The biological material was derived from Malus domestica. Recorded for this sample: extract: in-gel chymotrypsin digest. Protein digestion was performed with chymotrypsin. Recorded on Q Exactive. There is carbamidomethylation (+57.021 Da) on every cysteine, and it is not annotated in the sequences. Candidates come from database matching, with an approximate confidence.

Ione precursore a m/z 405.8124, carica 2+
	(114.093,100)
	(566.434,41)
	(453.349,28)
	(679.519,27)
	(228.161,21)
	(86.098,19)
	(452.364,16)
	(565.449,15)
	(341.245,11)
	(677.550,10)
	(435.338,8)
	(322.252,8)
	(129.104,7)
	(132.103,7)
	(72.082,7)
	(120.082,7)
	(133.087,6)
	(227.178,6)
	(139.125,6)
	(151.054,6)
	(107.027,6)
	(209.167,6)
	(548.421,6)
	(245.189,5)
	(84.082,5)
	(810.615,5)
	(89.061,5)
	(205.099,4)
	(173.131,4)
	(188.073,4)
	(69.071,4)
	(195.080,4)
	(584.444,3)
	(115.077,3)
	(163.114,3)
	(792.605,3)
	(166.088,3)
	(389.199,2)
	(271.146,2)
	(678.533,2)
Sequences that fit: unidentified
Neutral mass: 809.610 Da